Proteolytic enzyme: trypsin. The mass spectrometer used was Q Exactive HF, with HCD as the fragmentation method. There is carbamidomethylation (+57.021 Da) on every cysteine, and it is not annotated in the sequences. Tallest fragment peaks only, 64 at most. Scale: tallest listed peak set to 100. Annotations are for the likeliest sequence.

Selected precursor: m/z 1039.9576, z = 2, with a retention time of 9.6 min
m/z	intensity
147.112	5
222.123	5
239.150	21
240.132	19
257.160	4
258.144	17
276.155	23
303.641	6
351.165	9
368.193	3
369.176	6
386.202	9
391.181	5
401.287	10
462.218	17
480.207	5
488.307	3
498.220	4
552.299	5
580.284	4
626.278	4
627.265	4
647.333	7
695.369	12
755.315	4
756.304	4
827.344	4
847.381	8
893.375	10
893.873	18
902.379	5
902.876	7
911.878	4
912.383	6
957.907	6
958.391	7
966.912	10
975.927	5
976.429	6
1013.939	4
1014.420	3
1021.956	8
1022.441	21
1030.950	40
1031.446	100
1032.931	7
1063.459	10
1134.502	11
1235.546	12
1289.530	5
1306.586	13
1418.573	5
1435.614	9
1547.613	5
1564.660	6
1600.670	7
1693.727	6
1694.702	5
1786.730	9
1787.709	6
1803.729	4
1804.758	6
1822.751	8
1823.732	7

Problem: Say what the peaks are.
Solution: 147.112 y1 +K, 276.155 y2 +E, 391.181 y3 +D, 462.218 y4 +A, 847.381 y7 +RND, 976.429 y8 +E, 1063.459 y9 +S, 1134.502 y10 +A, 1235.546 y11 +T, 1306.586 y12 +A, 1435.614 y13 +E, 1564.660 y14 +E, 1822.751 y16 +EE, 911.878 y16++, 975.927 y17++ +K, 257.160 b2 +QK, 386.202 b3 +E, 902.379 b16++, 966.912 b17++ +E, 258.144 y2-H2O, 1804.758 y16-H2O, 902.876 y16-H2O++, 239.150 b2-H2O, 240.132 b2-NH3, 368.193 b3-H2O, 369.176 b3-NH3, 498.220 b4-NH3, 626.278 b5-H2O, 627.265 b5-NH3, 755.315 b6-H2O, 756.304 b6-NH3, 827.344 b7-NH3, 1600.670 b14-NH3, 1786.730 b16-NH3, 893.375 b16-H2O++, 893.873 b16-NH3++, 957.907 b17-H2O++, 958.391 b17-NH3++, 1030.950 precursor-H2O++, 1031.446 precursor-NH3++, 912.383 y16++ isotope

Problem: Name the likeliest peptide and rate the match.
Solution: QKEEEEATASERNDADEK
Confidence in the match: firm, 99%